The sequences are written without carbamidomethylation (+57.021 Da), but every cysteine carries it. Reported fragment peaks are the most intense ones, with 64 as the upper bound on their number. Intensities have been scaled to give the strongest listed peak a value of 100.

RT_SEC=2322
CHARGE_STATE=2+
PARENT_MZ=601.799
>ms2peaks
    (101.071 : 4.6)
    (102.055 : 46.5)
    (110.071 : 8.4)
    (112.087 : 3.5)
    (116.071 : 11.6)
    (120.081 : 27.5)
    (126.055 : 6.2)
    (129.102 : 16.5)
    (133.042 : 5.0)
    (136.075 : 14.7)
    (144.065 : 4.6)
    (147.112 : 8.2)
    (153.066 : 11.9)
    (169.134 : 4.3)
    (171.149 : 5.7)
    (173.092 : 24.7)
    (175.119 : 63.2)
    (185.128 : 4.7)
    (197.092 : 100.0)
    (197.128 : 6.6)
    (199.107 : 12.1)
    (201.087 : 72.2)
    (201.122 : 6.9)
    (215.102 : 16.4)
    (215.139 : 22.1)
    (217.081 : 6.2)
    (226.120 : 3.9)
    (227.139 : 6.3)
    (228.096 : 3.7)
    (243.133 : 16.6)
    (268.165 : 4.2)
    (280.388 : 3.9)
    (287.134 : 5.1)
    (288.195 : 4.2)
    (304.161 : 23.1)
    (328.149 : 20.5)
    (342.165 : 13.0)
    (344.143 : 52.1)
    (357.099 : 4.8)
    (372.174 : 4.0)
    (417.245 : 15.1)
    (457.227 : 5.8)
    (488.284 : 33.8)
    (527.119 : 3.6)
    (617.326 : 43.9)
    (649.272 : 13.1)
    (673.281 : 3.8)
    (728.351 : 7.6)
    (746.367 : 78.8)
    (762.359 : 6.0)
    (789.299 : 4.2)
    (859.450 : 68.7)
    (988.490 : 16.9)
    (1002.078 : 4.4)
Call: [Acetyl]-TAELEEALER
Chance of being right: 99%
Mods: acetylation on the N-terminus
Theoretical neutral mass: 1201.5826 Da
Share of listed intensity explained: 75%
Bonds covered: 9 of 9
Identified fragments: 175.12 -> y1, 304.16 -> y2, 417.25 -> y3, 488.28 -> y4, 617.33 -> y5, 746.37 -> y6, 859.45 -> y7, 988.49 -> y8, 144.07 -> b1, 215.10 -> b2, 344.14 -> b3, 457.23 -> b4, 287.13 -> y2-NH3, 728.35 -> y6-H2O, 197.09 -> b2-H2O, 116.07 -> a1, 173.09 -> internal AE-CO, 185.13 -> internal AL, 201.09 -> internal AE, 215.14 -> internal EL-CO, 243.13 -> internal EL, 372.17 -> internal ELE, 102.06 -> imm E, 112.09 -> imm R-NH3

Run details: Sample species: Homo sapiens. Experimental condition: run type: fraction series; material: post-mortem brain tissue; clinical group: dementia; fraction: ERLIC fraction 14. The protease here was trypsin. Precursors were fragmented using HCD.